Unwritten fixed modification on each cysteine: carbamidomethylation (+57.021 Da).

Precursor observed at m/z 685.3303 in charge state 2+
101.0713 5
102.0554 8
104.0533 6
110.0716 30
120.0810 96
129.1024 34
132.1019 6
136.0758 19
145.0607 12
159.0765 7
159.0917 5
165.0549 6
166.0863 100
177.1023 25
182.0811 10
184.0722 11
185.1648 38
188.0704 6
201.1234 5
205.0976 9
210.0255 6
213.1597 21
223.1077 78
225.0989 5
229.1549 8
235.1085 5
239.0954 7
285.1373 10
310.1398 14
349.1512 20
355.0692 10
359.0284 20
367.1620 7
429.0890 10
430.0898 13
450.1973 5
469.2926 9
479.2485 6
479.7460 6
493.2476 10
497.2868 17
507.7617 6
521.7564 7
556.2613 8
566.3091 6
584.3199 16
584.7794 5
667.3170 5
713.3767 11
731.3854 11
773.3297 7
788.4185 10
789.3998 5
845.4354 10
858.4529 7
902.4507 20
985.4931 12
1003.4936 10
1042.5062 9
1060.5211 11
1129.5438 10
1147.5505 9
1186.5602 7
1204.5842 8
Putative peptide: LVFHSFGGGTGSGF, probability 0.99
PTMs: none
Chemical formula: C64H88N16O18
Theoretical neutral mass: 1368.6463 Da
Precursor error: -0.1 ppm
Share of listed intensity explained: 70%
Bond coverage: 10 of 13
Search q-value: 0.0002
Observed mass: 1368.646 Da
Residues whose order the peaks leave open: L1-V2, F3-H4
Peak annotations:
101.0713 5 ?
102.0554 8 ?
104.0533 6 ?
110.0716 30 immonium H
120.0810 96 immonium F
129.1024 34 ?
132.1019 6 ?
136.0758 19 ?
145.0607 12 int(GS)
159.0765 7 int(GT)
159.0917 5 ?
165.0549 6 ?
166.0863 100 y1
177.1023 25 ?
182.0811 10 ?
184.0722 11 ?
185.1648 38 a2
188.0704 6 ?
201.1234 5 ?
205.0976 9 y2-H2O
210.0255 6 ?
213.1597 21 b2
223.1077 78 y2
225.0989 5 int(HS)
229.1549 8 ?
235.1085 5 int(SF)
239.0954 7 ?
285.1373 10 int(FH)
310.1398 14 y3
349.1512 20 y4-H2O
355.0692 10 ?
359.0284 20 ?
367.1620 7 y4
429.0890 10 ?
430.0898 13 ?
450.1973 5 y5-H2O
469.2926 9 a4
479.2485 6 ?
479.7460 6 ?
493.2476 10 b10-H2O 2+
497.2868 17 b4
507.7617 6 ?
521.7564 7 b11-H2O 2+
556.2613 8 ?
566.3091 6 b5-H2O
584.3199 16 b5
584.7794 5 ?
667.3170 5 ?
713.3767 11 b6-H2O
731.3854 11 b6
773.3297 7 ?
788.4185 10 ?
789.3998 5 ?
845.4354 10 b8
858.4529 7 ?
902.4507 20 b9
985.4931 12 b10-H2O
1003.4936 10 b10
1042.5062 9 b11-H2O
1060.5211 11 b11
1129.5438 10 b12-H2O
1147.5505 9 b12
1186.5602 7 b13-H2O
1204.5842 8 b13

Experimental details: The sample originates from Homo sapiens. Conditions of this sample: material: prefrontal cortex, sarkosyl-insoluble filament extract; clinical group: FTLD-TDP type C; extract: sarkosyl-insoluble, chymotrypsin digest; fraction: 3. The protease here was chymotrypsin. MS instrument: Q Exactive Plus | fragmentation: HCD.